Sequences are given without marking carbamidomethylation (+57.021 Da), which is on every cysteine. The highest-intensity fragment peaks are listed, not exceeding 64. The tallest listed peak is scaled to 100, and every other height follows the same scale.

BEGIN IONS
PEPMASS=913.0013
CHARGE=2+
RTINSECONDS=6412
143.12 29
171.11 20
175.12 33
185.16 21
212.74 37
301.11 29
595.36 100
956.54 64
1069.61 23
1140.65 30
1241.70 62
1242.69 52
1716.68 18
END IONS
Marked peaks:
y1: 175.12
y5: 595.36
y8: 956.54
y9: 1069.61
y10: 1140.65
y11: 1241.70
b2: 171.11
a2: 143.12
GDQ internal: 301.11
Possible sequences:
1. AVGDQLTAIFVDHGLLR (prob. 0.90)
Mods: none | Chemical formula: C82H133N23O24 | Theoretical neutral mass: 1823.9894 Da | Matched intensity: 75% | Backbone bonds with an ion: 7 of 16 | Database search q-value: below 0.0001 | Neutral mass: 1823.988 Da | Order taken from the database: A1-V2, G3-L6, F10-D12, H13-L16

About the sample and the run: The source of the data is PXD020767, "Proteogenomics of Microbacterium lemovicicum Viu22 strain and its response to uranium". Derived from Microbacterium sp. LEw-1055. Proteins separated by SDS-PAGE, bands sliced and digested with trypsin; peptides analysed by nanoLC-MS/MS on a Q Exactive HF with a 180-min gradient. Enzyme used for proteolysis: trypsin. MS used: Q Exactive HF.